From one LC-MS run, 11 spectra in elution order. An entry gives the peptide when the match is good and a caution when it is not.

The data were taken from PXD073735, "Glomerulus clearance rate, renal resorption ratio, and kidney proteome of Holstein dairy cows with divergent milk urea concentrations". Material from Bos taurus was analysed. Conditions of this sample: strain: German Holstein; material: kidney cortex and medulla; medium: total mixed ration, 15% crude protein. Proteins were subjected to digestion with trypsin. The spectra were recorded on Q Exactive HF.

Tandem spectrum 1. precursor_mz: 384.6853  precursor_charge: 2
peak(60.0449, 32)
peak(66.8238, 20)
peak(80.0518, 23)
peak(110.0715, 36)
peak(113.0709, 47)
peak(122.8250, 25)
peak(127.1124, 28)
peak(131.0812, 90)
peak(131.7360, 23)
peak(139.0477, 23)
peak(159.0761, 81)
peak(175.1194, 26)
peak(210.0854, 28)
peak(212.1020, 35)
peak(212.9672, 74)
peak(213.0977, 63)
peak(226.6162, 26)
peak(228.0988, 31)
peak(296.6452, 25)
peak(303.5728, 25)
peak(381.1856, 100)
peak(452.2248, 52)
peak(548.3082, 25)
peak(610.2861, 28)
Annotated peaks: no ion series assigned
Call: no reliable match

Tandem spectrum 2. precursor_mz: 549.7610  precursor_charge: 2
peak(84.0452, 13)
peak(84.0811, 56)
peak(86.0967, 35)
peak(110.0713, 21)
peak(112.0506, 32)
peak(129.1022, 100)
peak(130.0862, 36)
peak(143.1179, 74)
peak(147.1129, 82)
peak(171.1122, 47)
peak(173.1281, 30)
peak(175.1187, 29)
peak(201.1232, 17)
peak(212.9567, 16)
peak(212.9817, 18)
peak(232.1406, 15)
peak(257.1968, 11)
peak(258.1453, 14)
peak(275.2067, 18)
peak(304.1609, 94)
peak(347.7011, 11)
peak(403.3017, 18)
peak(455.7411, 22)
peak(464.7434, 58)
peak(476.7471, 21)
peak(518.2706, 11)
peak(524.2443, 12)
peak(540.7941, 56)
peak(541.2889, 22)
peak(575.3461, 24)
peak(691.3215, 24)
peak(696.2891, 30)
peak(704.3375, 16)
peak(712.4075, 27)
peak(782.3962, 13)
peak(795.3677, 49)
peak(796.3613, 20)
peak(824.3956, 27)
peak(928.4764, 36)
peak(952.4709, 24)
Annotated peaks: no ion series assigned
Call: none found

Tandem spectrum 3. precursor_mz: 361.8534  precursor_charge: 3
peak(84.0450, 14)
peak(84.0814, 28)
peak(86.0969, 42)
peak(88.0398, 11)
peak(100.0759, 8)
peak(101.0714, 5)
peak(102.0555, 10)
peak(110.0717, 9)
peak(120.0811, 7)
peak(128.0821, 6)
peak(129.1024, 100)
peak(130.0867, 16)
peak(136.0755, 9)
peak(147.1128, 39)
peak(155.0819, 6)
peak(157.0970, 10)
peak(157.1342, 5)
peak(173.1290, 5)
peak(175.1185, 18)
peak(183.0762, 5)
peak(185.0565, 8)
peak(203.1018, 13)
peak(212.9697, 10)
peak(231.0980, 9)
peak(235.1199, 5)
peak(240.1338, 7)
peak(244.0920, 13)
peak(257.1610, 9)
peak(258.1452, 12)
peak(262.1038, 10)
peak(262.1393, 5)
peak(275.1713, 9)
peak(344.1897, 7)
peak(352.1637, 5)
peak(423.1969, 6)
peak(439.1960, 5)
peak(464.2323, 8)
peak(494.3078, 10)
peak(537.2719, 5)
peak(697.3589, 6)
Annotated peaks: 147.1128 is y1 +K, 240.1338 is y4 2+ +M[+15.9949]GK, 697.3589 is y6 +AF, 262.1393 is y7 3+ +S, 203.1018 is b2 +TT, 129.1024 is y1-H2O, 130.0867 is y1-NH3, 84.0814 is immonium K-NH3, 120.0811 is immonium F
Call: TTPSAFM[+15.9949]GKK
Assignment confidence: 0.55
Alternative assignments: QPRNPQTDK (confidence 0.10)

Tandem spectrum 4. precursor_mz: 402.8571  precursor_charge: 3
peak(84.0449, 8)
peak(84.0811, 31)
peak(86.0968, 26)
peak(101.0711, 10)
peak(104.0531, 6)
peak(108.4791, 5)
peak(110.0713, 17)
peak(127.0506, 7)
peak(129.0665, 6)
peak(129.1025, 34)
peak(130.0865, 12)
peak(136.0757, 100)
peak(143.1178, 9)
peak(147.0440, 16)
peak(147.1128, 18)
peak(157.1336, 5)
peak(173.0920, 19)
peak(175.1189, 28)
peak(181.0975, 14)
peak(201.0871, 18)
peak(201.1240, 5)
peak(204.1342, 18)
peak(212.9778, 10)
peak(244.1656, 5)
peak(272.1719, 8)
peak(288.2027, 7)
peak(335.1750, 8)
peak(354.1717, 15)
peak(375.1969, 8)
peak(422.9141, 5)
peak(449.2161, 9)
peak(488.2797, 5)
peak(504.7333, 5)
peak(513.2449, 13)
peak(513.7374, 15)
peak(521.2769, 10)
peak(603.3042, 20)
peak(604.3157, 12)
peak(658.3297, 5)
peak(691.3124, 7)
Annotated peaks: no ion series assigned
Call: unidentified

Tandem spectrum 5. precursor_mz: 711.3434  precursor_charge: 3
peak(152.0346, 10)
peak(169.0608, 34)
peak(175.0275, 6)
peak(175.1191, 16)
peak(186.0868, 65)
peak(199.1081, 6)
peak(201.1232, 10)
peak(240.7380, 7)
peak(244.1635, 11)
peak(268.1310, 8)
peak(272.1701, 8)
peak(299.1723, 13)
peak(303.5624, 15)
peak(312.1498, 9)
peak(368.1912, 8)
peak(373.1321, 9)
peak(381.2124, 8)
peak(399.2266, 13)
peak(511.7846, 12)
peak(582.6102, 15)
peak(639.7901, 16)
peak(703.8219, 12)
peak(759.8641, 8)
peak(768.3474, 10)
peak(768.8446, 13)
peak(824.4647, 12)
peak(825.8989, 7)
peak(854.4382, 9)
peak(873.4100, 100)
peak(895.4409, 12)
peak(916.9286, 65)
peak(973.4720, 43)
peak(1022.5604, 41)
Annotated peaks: no ion series assigned
Call: unknown

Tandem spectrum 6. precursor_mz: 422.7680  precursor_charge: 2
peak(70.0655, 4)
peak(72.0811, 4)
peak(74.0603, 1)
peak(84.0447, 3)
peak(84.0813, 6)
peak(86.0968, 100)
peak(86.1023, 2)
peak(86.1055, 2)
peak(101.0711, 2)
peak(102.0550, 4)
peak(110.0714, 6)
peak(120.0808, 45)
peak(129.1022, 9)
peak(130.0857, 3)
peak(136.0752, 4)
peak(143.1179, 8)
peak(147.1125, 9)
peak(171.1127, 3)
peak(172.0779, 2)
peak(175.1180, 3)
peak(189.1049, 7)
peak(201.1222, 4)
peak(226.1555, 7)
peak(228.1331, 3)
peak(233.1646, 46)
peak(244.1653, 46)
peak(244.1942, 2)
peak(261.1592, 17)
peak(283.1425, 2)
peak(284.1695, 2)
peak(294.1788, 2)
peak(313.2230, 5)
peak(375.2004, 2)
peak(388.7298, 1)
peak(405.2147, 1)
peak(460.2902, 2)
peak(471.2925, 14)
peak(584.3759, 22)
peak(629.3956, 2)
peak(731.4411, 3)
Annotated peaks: 147.1125 is y1 +K, 244.1653 is y2 +P, 471.2925 is y5 +GGI, 584.3759 is y6 +I, 731.4411 is y7 +F, 261.1592 is b2 +LF, 129.1022 is y1-H2O, 130.0857 is y1-NH3, 226.1555 is y2-H2O, 233.1646 is a2, 143.1179 is internal IG-CO, 171.1127 is internal IG, 228.1331 is internal IGG, 375.2004 is internal FIGG, 70.0655 is immonium P, 84.0813 is immonium K-NH3, 86.0968 is immonium L/I, 120.0808 is immonium F
Call: LFIGGIPK
Assignment confidence: 0.85
PTMs: none
Explained intensity: 85%

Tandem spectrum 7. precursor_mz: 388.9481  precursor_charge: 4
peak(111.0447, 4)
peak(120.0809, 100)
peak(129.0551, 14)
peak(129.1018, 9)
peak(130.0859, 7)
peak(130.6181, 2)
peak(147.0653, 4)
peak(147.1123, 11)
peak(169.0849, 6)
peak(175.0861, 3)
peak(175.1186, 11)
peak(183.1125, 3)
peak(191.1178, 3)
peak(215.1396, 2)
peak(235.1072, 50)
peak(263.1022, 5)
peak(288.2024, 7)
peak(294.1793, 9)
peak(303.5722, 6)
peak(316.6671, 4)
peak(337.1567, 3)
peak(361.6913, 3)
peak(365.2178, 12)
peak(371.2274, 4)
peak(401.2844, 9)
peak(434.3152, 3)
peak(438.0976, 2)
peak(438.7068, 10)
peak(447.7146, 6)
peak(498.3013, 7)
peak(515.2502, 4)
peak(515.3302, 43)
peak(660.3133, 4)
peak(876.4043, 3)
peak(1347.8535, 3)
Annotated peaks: 147.1123 is y1 +K, 294.1793 is y2 +F, 365.2178 is y3 +A, 183.1125 is y3 2+, 660.3133 is b6, 447.7146 is b8 2+ +FS, 129.1018 is y1-H2O, 130.0859 is y1-NH3, 876.4043 is b8-H2O, 438.7068 is b8-H2O 2+, 235.1072 is internal FS, 120.0809 is immonium F
Call: SGQHHIFSFFAFK
Assignment confidence: 0.85
PTMs: none
Explained intensity: 60%
Protein: Ankyrin 2 (ANK2, A0AAA9T728)
Taxon: Bos taurus

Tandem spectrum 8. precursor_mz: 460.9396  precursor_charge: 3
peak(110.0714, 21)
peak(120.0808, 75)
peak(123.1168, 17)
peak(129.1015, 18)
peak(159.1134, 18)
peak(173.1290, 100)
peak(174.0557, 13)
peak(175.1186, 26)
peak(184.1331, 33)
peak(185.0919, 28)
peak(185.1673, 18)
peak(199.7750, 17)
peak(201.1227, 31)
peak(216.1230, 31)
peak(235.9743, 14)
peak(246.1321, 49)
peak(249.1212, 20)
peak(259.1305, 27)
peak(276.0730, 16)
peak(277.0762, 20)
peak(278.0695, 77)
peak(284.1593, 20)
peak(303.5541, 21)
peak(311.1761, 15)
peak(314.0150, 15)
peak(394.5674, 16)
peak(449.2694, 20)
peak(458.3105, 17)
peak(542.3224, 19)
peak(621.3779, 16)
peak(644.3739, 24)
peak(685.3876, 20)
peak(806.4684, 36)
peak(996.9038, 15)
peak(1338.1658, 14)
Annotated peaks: 175.1186 is y1 +R, 449.2694 is y7 2+, 542.3224 is y9 2+ +SV, 201.1227 is b2 +SL, 621.3779 is y5-CH4SO, 173.1290 is a2, 284.1593 is internal PSV, 110.0714 is immonium H
Call: SLPSVLVIHLM[+15.9949]R
Assignment confidence: 0.75

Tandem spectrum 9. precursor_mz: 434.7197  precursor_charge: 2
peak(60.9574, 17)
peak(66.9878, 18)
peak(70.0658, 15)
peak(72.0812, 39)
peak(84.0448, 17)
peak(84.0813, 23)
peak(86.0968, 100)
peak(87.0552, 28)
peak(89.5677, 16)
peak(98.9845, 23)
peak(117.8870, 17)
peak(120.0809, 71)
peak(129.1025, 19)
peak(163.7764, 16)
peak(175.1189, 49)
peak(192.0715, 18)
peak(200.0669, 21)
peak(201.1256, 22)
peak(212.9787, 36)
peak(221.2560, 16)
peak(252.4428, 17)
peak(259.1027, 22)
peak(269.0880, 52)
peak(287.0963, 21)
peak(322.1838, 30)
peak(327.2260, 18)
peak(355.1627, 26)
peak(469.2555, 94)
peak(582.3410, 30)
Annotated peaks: no ion series assigned
Call: not identified

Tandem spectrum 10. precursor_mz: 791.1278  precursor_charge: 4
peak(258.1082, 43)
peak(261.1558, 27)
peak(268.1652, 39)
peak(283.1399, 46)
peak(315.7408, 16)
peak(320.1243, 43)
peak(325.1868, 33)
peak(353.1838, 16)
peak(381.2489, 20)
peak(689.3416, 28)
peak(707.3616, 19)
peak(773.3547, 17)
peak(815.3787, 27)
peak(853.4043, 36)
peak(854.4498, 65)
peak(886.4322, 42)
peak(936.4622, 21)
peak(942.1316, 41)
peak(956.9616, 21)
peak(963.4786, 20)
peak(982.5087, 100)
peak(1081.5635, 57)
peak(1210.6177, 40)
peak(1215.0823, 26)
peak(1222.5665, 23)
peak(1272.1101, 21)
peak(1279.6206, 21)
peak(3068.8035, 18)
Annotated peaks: no ion series assigned
Call: unidentified

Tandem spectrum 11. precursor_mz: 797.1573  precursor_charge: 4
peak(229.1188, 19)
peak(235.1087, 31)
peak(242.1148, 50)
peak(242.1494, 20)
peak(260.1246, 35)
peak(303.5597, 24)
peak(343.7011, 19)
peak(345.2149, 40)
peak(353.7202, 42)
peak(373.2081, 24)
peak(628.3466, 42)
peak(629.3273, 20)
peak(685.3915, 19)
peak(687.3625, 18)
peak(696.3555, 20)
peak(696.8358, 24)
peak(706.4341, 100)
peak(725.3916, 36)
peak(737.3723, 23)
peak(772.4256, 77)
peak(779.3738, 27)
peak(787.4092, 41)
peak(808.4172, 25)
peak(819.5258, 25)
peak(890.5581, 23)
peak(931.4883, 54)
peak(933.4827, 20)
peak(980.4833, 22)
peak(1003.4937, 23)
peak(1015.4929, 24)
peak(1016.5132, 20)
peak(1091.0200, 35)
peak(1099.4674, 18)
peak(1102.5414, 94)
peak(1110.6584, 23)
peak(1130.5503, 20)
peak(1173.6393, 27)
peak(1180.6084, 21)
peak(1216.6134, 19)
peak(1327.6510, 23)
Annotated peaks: no ion series assigned
Call: unknown